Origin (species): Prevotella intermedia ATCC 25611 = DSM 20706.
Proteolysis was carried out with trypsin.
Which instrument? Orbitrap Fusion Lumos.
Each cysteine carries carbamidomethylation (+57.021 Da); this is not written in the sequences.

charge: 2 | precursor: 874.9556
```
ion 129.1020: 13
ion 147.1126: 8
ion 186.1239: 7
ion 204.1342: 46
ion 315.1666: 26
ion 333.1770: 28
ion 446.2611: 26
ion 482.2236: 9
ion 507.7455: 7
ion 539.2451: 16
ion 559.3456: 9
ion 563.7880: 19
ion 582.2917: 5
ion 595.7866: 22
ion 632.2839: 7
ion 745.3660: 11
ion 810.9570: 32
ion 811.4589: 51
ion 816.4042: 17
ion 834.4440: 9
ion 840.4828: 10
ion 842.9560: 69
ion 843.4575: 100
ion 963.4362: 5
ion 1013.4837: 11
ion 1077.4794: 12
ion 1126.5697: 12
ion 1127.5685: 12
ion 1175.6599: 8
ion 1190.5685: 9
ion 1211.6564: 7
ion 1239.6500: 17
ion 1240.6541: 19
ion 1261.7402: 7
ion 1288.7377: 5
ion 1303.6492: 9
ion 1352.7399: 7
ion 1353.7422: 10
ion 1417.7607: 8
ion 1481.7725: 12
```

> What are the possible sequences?
REM[Oxidation]AQLAM[Oxidation]NLLLEGK (99%)

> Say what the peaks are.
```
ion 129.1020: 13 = y1-H2O
ion 147.1126: 8 = y1
ion 186.1239: 7 = y2-H2O
ion 204.1342: 46 = y2
ion 315.1666: 26 = y3-H2O
ion 333.1770: 28 = y3
ion 446.2611: 26 = y4
ion 482.2236: 9 = b8^2+
ion 507.7455: 7 = ?
ion 539.2451: 16 = b9^2+
ion 559.3456: 9 = y5
ion 563.7880: 19 = ?
ion 582.2917: 5 = ?
ion 595.7866: 22 = b10^2+
ion 632.2839: 7 = b5
ion 745.3660: 11 = b6
ion 810.9570: 32 = ?
ion 811.4589: 51 = ?
ion 816.4042: 17 = b7
ion 834.4440: 9 = ?
ion 840.4828: 10 = ?
ion 842.9560: 69 = p-CH4SO^2+
ion 843.4575: 100 = p-CH4SO^2+ isotope
ion 963.4362: 5 = b8
ion 1013.4837: 11 = b9-CH4SO
ion 1077.4794: 12 = b9
ion 1126.5697: 12 = b10-CH4SO
ion 1127.5685: 12 = b10-CH4SO isotope
ion 1175.6599: 8 = ?
ion 1190.5685: 9 = b10
ion 1211.6564: 7 = ?
ion 1239.6500: 17 = b11-CH4SO
ion 1240.6541: 19 = b11-CH4SO isotope
ion 1261.7402: 7 = ?
ion 1288.7377: 5 = ?
ion 1303.6492: 9 = b11
ion 1352.7399: 7 = b12-CH4SO
ion 1353.7422: 10 = b12-CH4SO isotope
ion 1417.7607: 8 = ?
ion 1481.7725: 12 = b13-CH4SO
```

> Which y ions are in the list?
y1, y2, y3, y4 and y5.